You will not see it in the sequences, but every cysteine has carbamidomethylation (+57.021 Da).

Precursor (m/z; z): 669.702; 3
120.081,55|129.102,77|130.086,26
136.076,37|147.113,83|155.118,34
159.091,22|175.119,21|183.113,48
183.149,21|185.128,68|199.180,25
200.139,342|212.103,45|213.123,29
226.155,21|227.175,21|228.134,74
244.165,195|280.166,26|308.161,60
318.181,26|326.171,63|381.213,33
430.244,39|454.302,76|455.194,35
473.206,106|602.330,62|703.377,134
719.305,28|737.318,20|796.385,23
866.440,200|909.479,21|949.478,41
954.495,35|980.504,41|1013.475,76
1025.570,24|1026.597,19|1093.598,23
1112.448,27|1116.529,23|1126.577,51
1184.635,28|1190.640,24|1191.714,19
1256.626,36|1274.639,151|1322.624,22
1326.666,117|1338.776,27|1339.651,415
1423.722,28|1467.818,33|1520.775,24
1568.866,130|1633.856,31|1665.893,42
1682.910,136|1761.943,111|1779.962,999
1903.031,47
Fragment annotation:
147.113: y1
454.302: y4
1191.714: y10
1338.776: y11
1467.818: y12
1568.866: y13
1682.910: y14
1779.962: y15
228.134: b2
129.102: y1-18
130.086: y1-17
1665.893: y14-17
1761.943: y15-18
308.161: b3-17
200.139: a2
212.103: int(PN)
120.081: immonium F
Rank 1: NLPNTEFELERPLPPIK (prob. 75%) or NLPNTEFELERPLPIPK (prob. 20%)
These differ by one swap of neighbours.
Measured neutral mass: 2006.084 Da

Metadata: The analysed material came from Nicotiana benthamiana. Conditions of this sample: material: leaf nuclear fractions and isolated Cajal bodies; extract: fluorescence-activated sorted nuclei and particles, crosslink reversed; method: label-free, Orbitrap Exploris 480, top20 HCD; pooled peak list. The protease here was trypsin. Fragment peaks have been charge-reduced to 1+ wherever their charge could be determined.